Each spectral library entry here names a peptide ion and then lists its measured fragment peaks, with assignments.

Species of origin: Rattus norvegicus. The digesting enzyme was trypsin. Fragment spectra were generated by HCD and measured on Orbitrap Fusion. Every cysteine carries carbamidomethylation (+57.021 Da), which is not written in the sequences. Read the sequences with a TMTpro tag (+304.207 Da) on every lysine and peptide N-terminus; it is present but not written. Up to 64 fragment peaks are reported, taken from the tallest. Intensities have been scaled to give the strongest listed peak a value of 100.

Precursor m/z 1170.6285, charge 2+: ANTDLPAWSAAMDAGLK
138.055 16
149.849 2
153.789 2
155.392 2
159.092 3 W immonium
169.097 4 internal PA
182.085 2
191.806 2
204.086 7
220.961 3
230.170 13
230.950 2
232.177 3
233.180 5
248.194 4
273.586 3
304.211 4
305.214 13 tag ion
309.777 2
311.103 2
331.721 3
348.256 7 a1+
367.761 2
375.262 3
376.251 21 b1+
388.288 4
395.752 2
420.241 3
442.209 4 internal PAWS
451.320 38 y1+
474.489 3
488.252 3
490.294 8 b2+
563.345 3 a3+
564.404 5 y2+
566.151 3
591.342 5 b3+
595.297 2
608.369 3
621.426 16 y3+
687.428 2
692.462 24 y4+
705.365 3
706.369 100 b4+
715.880 3
722.987 7
791.457 7 a5+
792.047 3
807.488 6 y5+
819.453 31 b5+
916.503 5 b6+
938.529 6 y6+
987.542 9 b7+
1007.647 3
1009.567 6 y7+
1168.648 3
1353.713 3 y10+
1521.797 5 y12+
1566.739 3
2287.442 3
2375.945 3
Confidence: almost certain

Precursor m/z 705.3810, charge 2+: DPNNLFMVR
120.081 4 F immonium
142.098 1
158.092 2 y1-NH3+
175.119 15 y1+
203.122 2
212.103 3 internal PN
212.355 1
212.385 2
212.391 3
230.170 4
233.180 1
257.161 2 y2-NH3+
274.187 2 y2+
279.116 1 internal FM
298.151 1
305.214 2 tag ion
309.119 3
322.241 1
326.146 9 internal PNN
348.257 2
364.680 2
373.193 5
375.203 2 internal NLF
388.201 2 y3-NH3+
394.208 1
405.228 2 y3+
411.235 3
420.241 34 b1+
422.203 2
429.736 2
439.230 7 internal PNNL
451.320 1
535.270 1 y4-NH3+
541.277 2
552.245 2
552.296 2 y4+
558.303 2
569.272 3
586.298 4 internal PNNLF
631.337 3 b3+
641.341 1
665.380 2 y5+
683.286 1
700.312 3
717.339 3 internal PNNLFM
745.380 12 b4+
762.397 2 y6-NH3+
779.424 2 y6+
799.382 2
816.406 1
830.469 1 a5+
858.464 3 b5+
876.439 2 y7-NH3+
972.509 2
973.492 7 y8-NH3+
990.519 100 y8+
1005.533 2 b6+
1236.602 1
1237.612 2
1248.616 4
1251.624 1
1252.625 3
1253.628 6
1254.633 6
Confidence: almost certain